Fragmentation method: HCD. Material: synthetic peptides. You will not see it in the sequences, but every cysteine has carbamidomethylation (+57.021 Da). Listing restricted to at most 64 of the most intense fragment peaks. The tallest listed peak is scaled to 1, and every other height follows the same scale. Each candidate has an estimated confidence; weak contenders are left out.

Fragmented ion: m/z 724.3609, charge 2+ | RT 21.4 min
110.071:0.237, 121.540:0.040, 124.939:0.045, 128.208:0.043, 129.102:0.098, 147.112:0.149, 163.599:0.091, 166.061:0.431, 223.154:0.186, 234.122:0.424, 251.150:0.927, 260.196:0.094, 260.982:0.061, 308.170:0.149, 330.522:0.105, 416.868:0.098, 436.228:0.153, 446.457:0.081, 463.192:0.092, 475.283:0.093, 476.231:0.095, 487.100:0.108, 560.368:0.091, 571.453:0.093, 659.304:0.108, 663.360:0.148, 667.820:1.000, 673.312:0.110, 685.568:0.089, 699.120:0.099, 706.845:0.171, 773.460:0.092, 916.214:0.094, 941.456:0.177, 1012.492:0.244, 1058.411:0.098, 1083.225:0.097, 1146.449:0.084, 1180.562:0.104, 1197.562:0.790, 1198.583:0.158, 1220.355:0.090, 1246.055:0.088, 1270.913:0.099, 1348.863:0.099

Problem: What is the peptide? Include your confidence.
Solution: IHGQAYDSTTNLK
Confidence: very strong, 99%
Other candidates: n/a

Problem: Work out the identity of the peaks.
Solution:
y1 +K	147.11
y2 +L	260.20
y4 +TN	475.28
y6 +ST	663.36
y8 +YD	941.46
y9 +A	1012.49
y11 +GQ	1197.56
y12^2 +H	667.82
b2 +IH	251.15
b3 +G	308.17
b4 +Q	436.23
y1-H2O	129.10
y11-NH3	1180.56
y12-NH3^2	659.30
a2	223.15
H immonium	110.07